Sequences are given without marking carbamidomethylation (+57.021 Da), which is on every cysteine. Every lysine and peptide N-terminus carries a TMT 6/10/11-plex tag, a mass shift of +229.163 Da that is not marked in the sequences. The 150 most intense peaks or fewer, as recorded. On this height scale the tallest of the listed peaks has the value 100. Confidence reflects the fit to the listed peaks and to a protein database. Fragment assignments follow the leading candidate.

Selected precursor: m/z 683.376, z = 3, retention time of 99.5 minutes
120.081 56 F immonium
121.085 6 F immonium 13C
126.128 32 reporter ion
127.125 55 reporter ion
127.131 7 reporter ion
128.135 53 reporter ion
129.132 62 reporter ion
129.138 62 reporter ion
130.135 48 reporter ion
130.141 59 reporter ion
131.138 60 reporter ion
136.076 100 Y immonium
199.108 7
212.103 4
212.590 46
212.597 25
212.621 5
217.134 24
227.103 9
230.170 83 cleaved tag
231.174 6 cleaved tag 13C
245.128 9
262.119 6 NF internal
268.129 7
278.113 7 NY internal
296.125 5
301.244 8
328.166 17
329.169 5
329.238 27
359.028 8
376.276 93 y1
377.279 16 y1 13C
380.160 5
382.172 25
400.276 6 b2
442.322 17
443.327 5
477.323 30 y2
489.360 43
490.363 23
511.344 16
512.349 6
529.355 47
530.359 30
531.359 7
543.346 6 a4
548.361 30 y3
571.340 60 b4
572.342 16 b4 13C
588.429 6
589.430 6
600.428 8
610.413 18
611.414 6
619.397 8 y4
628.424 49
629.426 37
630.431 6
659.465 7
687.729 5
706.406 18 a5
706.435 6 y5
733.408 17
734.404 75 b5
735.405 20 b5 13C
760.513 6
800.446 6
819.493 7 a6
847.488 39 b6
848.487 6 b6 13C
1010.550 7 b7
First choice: GLGNYLYNFASAATK 99%
Elemental formula: C89[13C]8H148N20[15N]2O26 | Calculated mass: 2047.1144 Da | Share of listed intensity explained: 65% | Bond coverage: 10 of 14 | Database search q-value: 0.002 | Protein's organism: Mus musculus | Neutral mass: 2047.106 Da | Order not fixed by the main ion series: G1-L2, G3-N4, N8-A10
Looks chimeric with: VLSVPESTPFTAVLK, 3+, precursor 682.75. Ions: 442.322 b2 | 489.360 y2 | 529.355 b3 | 588.429 y3 | 628.424 b4 | 659.465 y4 | 760.513 y5

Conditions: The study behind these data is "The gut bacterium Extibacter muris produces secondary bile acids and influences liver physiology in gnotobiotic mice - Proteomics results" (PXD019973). This one is from Mus musculus. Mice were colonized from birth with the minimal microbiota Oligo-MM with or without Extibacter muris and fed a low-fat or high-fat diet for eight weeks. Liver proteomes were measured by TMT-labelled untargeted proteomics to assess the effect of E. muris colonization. Recorded for this sample: material: liver. enzyme=trypsin. The mass spectrometer used for acquisition was Q Exactive HF.